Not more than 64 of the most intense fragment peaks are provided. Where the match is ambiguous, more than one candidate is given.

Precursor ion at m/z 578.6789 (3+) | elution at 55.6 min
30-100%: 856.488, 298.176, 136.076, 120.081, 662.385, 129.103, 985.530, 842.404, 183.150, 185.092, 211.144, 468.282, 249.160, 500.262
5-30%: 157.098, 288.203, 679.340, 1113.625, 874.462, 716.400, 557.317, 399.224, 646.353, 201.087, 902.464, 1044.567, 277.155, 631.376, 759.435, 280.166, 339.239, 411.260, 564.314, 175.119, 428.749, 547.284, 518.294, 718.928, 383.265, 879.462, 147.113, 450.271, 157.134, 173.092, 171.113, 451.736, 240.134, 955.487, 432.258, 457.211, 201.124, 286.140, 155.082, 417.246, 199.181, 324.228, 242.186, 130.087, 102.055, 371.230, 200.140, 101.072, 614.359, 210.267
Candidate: SPLLPLKEPQLTELR
Certainty: 99%
Mods: none
Error: +3.5 ppm
Matched intensity: 46%
Cleavages seen: 12 of 14
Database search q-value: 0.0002
Protein match: 4-hydroxy-2-oxoglutarate aldolase, mitochondrial (LOC116307006, A0A6P8J0M2)
Location: 335-349
Observed mass: 1733.015 Da
What each peak is:
m/z 101.072: immonium Q
m/z 102.055: immonium E
m/z 157.098: a2
m/z 175.119: y1
m/z 185.092: b2
m/z 280.166: b3-H2O
m/z 288.203: y2
m/z 298.176: b3
m/z 324.228: PLL internal
m/z 339.239: PLK internal
m/z 371.230: LKE internal
m/z 383.265: a4
m/z 411.260: b4
m/z 417.246: y3
m/z 428.749: y7^2
m/z 468.282: PLKE internal
m/z 518.294: y4
m/z 557.317: y9^2
m/z 631.376: y5
m/z 662.385: y11^2
m/z 718.928: y12^2
m/z 759.435: y6
m/z 856.488: y7
m/z 985.530: y8
m/z 1113.625: y9

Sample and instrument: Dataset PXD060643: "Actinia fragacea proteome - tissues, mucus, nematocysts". The sample analysed here came from Actinia fragacea. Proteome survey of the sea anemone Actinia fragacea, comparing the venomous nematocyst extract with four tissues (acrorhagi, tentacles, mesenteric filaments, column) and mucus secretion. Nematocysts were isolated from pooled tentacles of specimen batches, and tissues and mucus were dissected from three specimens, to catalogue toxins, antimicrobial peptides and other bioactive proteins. Experimental condition: extract: SDT buffer protein extract, trypsin digest. Proteolysis was carried out with trypsin. Fragment spectra were generated by HCD and measured on Q Exactive HF.